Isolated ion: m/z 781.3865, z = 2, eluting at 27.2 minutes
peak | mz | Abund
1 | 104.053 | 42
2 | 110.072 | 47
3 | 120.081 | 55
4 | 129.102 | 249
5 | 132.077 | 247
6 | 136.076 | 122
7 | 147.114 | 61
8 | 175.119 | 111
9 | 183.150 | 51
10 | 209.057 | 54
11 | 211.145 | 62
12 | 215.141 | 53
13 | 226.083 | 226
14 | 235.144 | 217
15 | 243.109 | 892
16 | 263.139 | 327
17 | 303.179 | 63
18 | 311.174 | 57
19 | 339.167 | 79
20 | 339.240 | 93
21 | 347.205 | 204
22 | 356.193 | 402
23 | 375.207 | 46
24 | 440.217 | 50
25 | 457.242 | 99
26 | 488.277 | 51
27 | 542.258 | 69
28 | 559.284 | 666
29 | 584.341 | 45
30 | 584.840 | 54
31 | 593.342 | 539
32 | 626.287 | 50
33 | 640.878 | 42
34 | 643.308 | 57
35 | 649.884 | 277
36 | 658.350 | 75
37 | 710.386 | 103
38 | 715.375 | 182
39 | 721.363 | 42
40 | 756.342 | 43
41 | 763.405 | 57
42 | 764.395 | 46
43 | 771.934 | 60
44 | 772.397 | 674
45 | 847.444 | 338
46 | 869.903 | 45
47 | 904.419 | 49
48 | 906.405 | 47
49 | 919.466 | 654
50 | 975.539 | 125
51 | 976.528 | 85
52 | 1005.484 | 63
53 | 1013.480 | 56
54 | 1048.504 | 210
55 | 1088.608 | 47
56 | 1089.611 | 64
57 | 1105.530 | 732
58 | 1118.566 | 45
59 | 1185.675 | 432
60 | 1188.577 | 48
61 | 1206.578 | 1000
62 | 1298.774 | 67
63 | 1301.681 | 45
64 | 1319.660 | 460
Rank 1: NQLTGEFGGVPDTAR
ID confidence: secure, 99%
Modified residues: none | Elemental formula: C66H104N20O24 | Precursor error: +3.3 ppm | Cleavages seen: 11 of 14 | Protein: Aconitate hydratase A (Celly_0466, F0R9H9) | Precursor neutral mass: 1560.758 Da | Residues the ladder does not order: N1-Q2, P11-D12, T13-A14
Assigned peaks: [(120.081, "immonium F"), (175.119, "y1"), (215.141, "internal LT"), (226.083, "b2-NH3"), (243.109, "b2"), (311.174, "internal GGVP"), (339.167, "b3-NH3"), (347.205, "y3"), (356.193, "b3"), (440.217, "b4-NH3"), (457.242, "b4"), (542.258, "y5-NH3"), (559.284, "y5"), (643.308, "b6"), (658.350, "y6"), (715.375, "y7"), (772.397, "y8"), (904.419, "b9"), (919.466, "y9"), (1048.504, "y10"), (1105.530, "y11"), (1188.577, "y12-H2O"), (1206.578, "y12"), (1319.660, "y13")]

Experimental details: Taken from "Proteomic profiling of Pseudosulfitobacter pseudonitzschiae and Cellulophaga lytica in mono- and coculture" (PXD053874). The study's record names Cellulophaga lytica and Pseudosulfitobacter pseudonitzschiae. Digestion enzyme: trypsin. Setup: Orbitrap Exploris 480, HCD.